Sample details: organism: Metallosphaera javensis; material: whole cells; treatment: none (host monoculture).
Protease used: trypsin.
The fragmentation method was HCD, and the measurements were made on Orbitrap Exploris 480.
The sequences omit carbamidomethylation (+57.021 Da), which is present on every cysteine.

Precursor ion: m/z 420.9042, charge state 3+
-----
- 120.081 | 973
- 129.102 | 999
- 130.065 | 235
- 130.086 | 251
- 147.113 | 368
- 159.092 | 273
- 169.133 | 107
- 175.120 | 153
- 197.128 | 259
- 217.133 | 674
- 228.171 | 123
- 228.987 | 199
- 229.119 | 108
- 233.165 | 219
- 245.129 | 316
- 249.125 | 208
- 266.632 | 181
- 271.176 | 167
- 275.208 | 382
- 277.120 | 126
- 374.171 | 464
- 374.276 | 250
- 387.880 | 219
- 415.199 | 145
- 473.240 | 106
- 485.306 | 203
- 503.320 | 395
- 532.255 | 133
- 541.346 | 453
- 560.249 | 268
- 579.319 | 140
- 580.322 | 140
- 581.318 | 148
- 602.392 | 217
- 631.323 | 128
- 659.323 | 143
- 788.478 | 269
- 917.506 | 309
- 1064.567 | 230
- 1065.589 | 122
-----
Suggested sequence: VPFEWVEVKK
ID confidence: 99%
Not ruled out: none
Calculated mass: 1259.6914 Da | Matched intensity: 78% | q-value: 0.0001 | Neutral mass: 1259.691 Da
Ion assignments:
120.081	immonium F
129.102	y1-H2O+
130.086	y1-NH3+
147.113	y1+
159.092	immonium W
169.133	a2+
197.128	b2+
217.133	internal-PF-CO
228.171	internal-VK
229.119	internal-VE
245.129	internal-PF
249.125	internal-FE-CO
275.208	y2+
277.120	internal-FE
374.171	internal-PFE
374.276	y3+
387.880	y9+++
415.199	internal-EWV
473.240	b4+
485.306	y4-H2O+
503.320	y4+
560.249	internal-PFEW
581.318	y9++
602.392	y5+
631.323	a5+
659.323	b5+
917.506	y7+
1064.567	y8+